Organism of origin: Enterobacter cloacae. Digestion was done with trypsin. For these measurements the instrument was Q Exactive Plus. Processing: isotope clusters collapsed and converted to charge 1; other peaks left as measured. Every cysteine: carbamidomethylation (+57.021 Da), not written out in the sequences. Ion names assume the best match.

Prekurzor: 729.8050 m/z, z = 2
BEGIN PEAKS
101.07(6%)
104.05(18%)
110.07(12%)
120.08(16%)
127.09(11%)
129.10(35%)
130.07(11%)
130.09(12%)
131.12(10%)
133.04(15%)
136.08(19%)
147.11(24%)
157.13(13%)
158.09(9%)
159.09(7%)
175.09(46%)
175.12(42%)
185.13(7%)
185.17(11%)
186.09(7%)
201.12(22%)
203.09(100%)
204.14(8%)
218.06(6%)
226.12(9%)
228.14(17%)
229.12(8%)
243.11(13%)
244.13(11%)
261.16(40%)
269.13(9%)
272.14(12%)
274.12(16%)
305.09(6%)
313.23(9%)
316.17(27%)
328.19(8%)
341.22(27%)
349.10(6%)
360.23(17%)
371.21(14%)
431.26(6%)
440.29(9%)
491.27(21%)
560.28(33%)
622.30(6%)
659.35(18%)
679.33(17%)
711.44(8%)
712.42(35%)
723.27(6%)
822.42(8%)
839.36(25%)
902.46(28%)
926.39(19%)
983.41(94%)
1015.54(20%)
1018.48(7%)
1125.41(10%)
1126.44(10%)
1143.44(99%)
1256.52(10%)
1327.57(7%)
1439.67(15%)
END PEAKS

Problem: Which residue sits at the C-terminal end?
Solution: Lysine, i.e. K.

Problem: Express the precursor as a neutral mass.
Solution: A neutral mass of 1457.595 Da follows from (m/z − 1.00728) × 2.

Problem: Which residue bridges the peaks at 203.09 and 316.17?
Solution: A residue mass of 113.08, that of leucine or isoleucine (L/I), matches the observed gap of 113.08.

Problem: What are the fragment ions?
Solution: 147.11 y1, 261.16 y2, 360.23 y3, 491.27 y4, 622.30 y5, 679.33 y6, 839.36 y7, 926.39 y8, 983.41 y9, 1143.44 y10, 1256.52 y11, 1327.57 y12, 203.09 b2, 316.17 b3, 129.10 y1-H2O, 130.09 y1-NH3, 244.13 y2-NH3, 175.09 a2, 157.13 int. AI-CO, 185.13 int. AI, 218.06 int. CG, 274.12 int. IC, 305.09 int. CGS, 349.10 int. CGM, 104.05 imm. M, 133.04 imm. C(cam)

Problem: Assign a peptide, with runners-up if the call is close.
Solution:
* MAICGSCGMMVNK | 99%